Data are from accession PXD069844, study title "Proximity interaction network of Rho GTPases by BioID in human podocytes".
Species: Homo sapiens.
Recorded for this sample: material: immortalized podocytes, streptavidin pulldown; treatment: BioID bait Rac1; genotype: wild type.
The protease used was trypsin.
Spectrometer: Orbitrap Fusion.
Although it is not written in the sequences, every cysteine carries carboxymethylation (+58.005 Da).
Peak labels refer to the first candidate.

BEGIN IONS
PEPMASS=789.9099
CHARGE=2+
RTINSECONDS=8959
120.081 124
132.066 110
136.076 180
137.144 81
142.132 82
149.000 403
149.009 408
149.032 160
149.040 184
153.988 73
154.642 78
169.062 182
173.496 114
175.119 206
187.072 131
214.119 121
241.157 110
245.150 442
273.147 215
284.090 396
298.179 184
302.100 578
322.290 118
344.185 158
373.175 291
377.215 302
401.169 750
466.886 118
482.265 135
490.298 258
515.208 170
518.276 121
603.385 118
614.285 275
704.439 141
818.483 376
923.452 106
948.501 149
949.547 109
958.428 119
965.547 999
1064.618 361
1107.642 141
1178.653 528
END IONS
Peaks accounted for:
120.081	F immonium
169.062	b2-H2O
175.119	y1
187.072	b2
214.119	VN internal
284.090	b3-H2O
302.100	b3
373.175	a4
377.215	y3
401.169	b4
490.298	y4
515.208	b5
603.385	y5
614.285	b6
704.439	y6
818.483	y7
948.501	y8-NH3
958.428	b9-H2O
965.547	y8
1064.618	y9
1178.653	y10
Leading candidate: [Formyl]-GTDVNVFNTILTTR
ID confidence: 85%
Other contenders: none close
Modified residues: formylation on the N-terminus; Chemical formula: C68H111N19O24; Error: +0.2 ppm; Matched intensity: 63%; Cleavages seen: 11 of 13; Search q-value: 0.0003; Protein match: Annexin A1 (ANXA1, P04083); Position in protein: 215-228; Measured neutral mass: 1577.805 Da; Order taken from the database: G1-T2